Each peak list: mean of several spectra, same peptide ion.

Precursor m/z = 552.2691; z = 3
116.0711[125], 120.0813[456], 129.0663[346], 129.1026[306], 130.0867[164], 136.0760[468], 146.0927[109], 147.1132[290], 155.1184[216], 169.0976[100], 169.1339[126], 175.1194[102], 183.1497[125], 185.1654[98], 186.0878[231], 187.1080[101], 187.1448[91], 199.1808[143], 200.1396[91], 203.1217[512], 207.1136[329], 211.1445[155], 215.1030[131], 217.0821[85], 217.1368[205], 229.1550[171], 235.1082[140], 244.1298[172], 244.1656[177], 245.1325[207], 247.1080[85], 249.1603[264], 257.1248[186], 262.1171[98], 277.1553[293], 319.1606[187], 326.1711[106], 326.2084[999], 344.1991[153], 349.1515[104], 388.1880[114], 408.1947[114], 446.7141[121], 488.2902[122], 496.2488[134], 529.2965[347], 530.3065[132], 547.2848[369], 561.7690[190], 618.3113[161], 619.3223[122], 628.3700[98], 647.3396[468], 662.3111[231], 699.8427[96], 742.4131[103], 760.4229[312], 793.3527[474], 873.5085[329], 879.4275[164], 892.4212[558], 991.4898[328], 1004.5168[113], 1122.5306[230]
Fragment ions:
129.07  b2+
129.10  y1-H2O+
130.09  y1-NH3+
136.08  imm(Y)
147.11  y1+
244.13  y2-H2O+
257.12  b3+
344.20  int(LMV)
349.15  int(GQY)
408.19  int(YLM)
446.71  y7++
496.25  y8++
547.28  y4+
561.77  y9++
618.31  y10++
662.31  y5+
699.84  y11++
793.35  y6+
892.42  y7+
991.49  y8+
1122.53  y9+
Ranking:
#1 AGQYLMVVMDERDK - 99%
Mods: none; Theoretical neutral mass: 1653.7855 Da; Protein: NAD(P)H-flavin reductase (fre, P0AEN1); Residues: 33-46

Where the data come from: organism=Escherichia coli. These are HCD spectra.